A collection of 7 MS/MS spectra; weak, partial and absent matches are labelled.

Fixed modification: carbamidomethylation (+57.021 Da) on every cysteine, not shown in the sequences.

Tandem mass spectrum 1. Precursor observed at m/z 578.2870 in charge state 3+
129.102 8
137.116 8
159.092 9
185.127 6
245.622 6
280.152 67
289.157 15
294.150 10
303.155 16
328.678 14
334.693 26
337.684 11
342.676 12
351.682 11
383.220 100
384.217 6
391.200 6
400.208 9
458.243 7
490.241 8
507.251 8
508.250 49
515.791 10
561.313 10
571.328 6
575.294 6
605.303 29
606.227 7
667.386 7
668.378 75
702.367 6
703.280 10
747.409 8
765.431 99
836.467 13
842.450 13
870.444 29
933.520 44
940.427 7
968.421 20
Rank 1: R[+10.0083]GQSS[+79.9663]PPPAPPICLR[+10.0083]
Assignment confidence: 60%
Runners-up: R[+10.0083]GQS[+79.9663]SPPPAPPICLR[+10.0083] (40%)
Observed mass: 1731.839 Da
Peak annotations, assuming the first: 185.127: y1, 303.155: b6-H3PO4 2+, 334.693: y5 2+, 351.682: b7-H3PO4 2+, 383.220: y6 2+, 400.208: b8-H3PO4 2+, 458.243: y3, 508.250: b5-H3PO4, 515.791: y9 2+, 571.328: y4, 605.303: b6-H3PO4, 606.227: b5, 668.378: y5, 703.280: b6, 765.431: y6, 836.467: y7, 870.444: b9-H3PO4, 933.520: y8, 940.427: a9, 968.421: b9

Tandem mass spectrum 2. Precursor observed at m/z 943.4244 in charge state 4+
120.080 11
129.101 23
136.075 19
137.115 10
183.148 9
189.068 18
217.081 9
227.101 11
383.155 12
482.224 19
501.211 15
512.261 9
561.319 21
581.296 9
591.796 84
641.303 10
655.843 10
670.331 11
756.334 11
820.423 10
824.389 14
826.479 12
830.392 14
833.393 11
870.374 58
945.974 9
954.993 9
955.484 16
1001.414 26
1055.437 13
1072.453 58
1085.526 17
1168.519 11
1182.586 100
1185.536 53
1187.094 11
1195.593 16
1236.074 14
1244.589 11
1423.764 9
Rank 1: no peptide assigned
Observed mass: 3769.668 Da

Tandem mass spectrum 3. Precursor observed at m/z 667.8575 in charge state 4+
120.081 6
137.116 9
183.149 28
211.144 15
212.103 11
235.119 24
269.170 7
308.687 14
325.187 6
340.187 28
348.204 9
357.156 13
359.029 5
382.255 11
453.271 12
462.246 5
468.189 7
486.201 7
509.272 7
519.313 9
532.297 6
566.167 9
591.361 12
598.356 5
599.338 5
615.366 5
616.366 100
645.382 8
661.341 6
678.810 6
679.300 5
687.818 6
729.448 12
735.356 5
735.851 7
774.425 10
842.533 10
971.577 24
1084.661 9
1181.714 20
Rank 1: none found
Observed mass: 2667.401 Da

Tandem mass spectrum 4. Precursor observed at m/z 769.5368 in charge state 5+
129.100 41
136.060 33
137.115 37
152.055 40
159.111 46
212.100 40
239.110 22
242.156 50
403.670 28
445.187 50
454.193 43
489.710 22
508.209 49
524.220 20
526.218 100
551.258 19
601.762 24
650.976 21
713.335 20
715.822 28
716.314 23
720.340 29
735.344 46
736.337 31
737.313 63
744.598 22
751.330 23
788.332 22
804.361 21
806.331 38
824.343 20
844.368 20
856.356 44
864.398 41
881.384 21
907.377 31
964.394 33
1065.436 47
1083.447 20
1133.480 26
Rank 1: none found
Observed mass: 3842.648 Da

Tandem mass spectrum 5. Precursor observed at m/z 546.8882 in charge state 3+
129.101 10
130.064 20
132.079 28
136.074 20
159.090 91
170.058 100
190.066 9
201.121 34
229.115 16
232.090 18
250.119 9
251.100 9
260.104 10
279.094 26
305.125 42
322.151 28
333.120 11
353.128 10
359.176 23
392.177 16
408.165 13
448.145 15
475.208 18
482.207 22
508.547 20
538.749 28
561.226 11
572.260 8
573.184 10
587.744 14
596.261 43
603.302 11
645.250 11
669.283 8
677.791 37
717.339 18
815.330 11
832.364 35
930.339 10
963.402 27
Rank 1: WYDLMDNKDKGS[+79.9663]S
Assignment confidence: 65%
Runners-up: WYDLMDNKDKGSS[+79.9663] (35%)
Observed mass: 1637.643 Da
Peak annotations, assuming the first: 136.074: immonium Y, 159.090: immonium W, 201.121: DL-CO internal, 229.115: DL internal, 232.090: y3-H3PO4, 251.100: YD-CO internal, 279.094: YD internal, 322.151: a2, 359.176: y7-H3PO4 2+, 392.177: YDL internal, 408.165: y7 2+, 475.208: y5-H3PO4, 482.207: y9-H3PO4 2+, 538.749: y10-H3PO4 2+, 573.184: y5, 587.744: y10 2+, 596.261: y11-H3PO4 2+, 603.302: y6-H3PO4, 645.250: y11 2+, 677.791: y12-H3PO4 2+, 717.339: y7-H3PO4, 815.330: y7, 832.364: y8-H3PO4, 930.339: y8, 963.402: y9-H3PO4

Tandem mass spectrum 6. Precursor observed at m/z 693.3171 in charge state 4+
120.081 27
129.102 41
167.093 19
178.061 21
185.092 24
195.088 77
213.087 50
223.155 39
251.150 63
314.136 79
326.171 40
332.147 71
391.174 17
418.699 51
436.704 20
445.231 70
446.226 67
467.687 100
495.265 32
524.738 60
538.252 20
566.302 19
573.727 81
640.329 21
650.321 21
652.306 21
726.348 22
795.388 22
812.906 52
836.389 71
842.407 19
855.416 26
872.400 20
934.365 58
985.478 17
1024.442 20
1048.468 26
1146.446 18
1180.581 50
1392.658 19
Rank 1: no reliable match
Observed mass: 2769.239 Da

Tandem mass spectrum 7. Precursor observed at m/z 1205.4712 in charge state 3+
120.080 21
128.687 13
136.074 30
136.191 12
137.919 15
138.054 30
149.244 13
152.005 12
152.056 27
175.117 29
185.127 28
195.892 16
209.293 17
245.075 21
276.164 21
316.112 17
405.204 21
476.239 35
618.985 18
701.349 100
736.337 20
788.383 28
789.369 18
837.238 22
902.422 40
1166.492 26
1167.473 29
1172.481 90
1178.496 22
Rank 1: unidentified
Observed mass: 3613.392 Da

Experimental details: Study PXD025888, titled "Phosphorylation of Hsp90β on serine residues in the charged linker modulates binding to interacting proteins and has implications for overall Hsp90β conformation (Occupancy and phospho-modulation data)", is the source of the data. Material from Homo sapiens was analysed. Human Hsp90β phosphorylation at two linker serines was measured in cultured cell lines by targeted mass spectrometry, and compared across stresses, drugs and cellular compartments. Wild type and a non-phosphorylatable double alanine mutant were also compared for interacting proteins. Spectra were acquired on Orbitrap Fusion.